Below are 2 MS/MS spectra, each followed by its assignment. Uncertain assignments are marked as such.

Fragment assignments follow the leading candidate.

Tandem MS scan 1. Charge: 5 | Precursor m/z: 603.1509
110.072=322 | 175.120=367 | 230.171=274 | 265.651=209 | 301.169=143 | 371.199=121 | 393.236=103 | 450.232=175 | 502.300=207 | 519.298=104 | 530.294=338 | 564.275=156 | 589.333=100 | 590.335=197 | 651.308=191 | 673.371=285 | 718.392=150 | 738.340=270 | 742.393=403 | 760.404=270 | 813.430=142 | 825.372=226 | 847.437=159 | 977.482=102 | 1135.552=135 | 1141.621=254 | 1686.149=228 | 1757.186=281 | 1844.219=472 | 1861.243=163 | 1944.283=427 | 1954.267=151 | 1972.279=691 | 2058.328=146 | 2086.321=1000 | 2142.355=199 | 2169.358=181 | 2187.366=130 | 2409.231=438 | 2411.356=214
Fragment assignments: no ion series assigned
Assignment: no reliable match
Precursor neutral mass: 3010.718 Da

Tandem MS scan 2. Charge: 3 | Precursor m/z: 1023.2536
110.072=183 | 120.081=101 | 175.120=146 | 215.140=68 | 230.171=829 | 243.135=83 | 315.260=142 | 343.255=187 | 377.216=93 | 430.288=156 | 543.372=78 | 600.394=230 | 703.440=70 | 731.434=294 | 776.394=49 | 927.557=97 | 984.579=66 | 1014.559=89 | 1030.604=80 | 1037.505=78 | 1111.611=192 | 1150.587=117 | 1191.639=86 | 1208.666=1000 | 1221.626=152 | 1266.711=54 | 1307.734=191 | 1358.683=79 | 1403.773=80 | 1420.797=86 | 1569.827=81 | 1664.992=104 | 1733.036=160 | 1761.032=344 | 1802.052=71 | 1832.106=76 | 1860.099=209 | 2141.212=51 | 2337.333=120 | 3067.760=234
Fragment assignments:
- 175.120: y1 +R
- 1014.559: y8
- 1111.611: y9 +P
- 1208.666: y10 +P
- 1307.734: y11 +V
- 1664.992: y12 +K(+229.16)
- 1802.052: y13 +H
- 2141.212: y17
- 343.255: b1 +(+229.16)-I
- 430.288: b2 +S
- 543.372: b3 +L
- 600.394: b4 +G
- 731.434: b5 +M
- 927.557: b7 +PV
- 984.579: b8 +G
- 1266.711: b11 +PNA
- 1403.773: b12 +H
- 1761.032: b13 +K(+229.16)
- 1860.099: b14 +V
- 2337.333: b18
- 1191.639: y10-NH3
- 315.260: a1
- 703.440: a5
- 1733.036: a13
- 1832.106: a14
- 3067.760: precursor
- 110.072: Imm-H
- 230.171: whole tag
Assignment: (+229.16)-ISLGMPVGPNAHK(+229.16)VPPPWLIAMQR, probability 0.99
PTMs: a TMT 6/10/11-plex tag on the N-terminus and a TMT 6/10/11-plex tag on K13
Calculated mass: 3066.7393 Da
From protein: Splicing factor 3B subunit 2 (SF3B2, Q13435)
Location: 615-638
Precursor neutral mass: 3066.739 Da

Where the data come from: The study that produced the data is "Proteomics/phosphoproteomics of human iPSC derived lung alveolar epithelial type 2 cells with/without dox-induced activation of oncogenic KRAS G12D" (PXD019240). Taxonomy: Homo sapiens. Protein cleavage by trypsin. The measurements were made on Q Exactive HF-X. Peaks come from MaxQuant's processed lists, in which most multiply charged fragments are given as 1+.